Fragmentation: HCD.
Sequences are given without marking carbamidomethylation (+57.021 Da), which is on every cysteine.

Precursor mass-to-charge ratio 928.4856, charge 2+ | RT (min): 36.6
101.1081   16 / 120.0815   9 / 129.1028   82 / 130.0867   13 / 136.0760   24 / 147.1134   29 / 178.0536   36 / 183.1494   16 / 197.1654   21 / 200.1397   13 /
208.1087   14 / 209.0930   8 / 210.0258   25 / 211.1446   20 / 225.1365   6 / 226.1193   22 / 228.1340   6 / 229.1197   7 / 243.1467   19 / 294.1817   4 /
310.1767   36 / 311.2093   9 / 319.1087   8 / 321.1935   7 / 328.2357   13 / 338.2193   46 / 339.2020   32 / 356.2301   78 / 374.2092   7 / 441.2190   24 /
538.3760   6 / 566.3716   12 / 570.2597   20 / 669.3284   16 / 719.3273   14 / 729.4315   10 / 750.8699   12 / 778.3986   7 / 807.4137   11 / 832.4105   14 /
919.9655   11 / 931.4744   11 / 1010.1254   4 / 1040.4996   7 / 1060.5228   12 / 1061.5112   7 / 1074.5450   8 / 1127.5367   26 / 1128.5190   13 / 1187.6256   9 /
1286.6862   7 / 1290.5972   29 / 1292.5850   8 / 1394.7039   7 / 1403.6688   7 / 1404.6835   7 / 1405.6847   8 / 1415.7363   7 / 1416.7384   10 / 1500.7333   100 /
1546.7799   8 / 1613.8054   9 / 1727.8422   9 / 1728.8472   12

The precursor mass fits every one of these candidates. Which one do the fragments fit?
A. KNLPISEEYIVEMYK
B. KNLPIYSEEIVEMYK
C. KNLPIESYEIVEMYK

Option B, KNLPIYSEEIVEMYK.

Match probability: 0.99
Peak assignments:
1500.73	y12
129.10	y1-18
356.23	b3
338.22	b3-18
310.18	y2
339.20	b3-17
147.11	y1
1290.60	y10
1127.54	y9
441.22	y3
136.08	imm. Y
226.12	b2-17
570.26	y4
211.14	int(LP)
243.15	b2
669.33	y5
183.15	int(LP-28)
101.11	a1
719.33	int(PIYSEE)
200.14	int(NL-28)
130.09	y1-17
328.24	a3
750.87	y12(2+)
566.37	b5
1728.85	y14 13C
807.41	y13(2+)
919.97	p-17(2+)
729.43	b6
1416.74	b12 13C
1187.63	b10
1613.81	y13
1727.84	y14
1546.78	b13
1074.55	b9
1405.68	y11 13C2
1415.74	b12
374.21	int(PIY)
1286.69	b11
1404.68	y11 13C
229.12	int(VE)
1040.50	y8
1403.67	y11
538.38	a5
228.13	int(NL)
225.14	b2-18